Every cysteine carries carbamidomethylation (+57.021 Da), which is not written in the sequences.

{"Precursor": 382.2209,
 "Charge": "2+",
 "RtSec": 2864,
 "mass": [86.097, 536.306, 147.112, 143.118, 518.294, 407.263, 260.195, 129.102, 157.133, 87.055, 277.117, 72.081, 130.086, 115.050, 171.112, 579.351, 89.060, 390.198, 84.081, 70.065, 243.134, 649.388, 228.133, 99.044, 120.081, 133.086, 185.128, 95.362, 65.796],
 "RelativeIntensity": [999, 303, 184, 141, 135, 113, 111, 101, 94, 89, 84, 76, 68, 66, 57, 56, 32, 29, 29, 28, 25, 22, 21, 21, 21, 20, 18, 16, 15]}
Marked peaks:
86.097: imm L/I
536.306: y4+
147.112: y1+
143.118: int GI-CO
518.294: y4-H2O+
407.263: y3+
260.195: y2+
129.102: y1-H2O+
87.055: a2+
277.117: int EF
130.086: y1-NH3+
115.050: b2+
171.112: int GI
390.198: int IEF
84.081: imm K-NH3
243.134: int IE
649.388: y5+
228.133: b3+
120.081: imm F
Candidates, best first:
1. GGIEFLK, near certain
Modifications: none | Monoisotopic mass: 762.4276 Da | Share of listed intensity explained: 87% | Cleavages seen: 5 of 6 | Protein: Diaminopimelate epimerase (dapF, A0A9R0NUL5) | Measured neutral mass: 762.427 Da

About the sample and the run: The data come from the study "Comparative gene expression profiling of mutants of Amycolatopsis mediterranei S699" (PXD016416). The sample material stems from Amycolatopsis mediterranei S699. The sample: material: cells. Protease for the digest: trypsin. Tandem mass spectra were obtained on Q Exactive.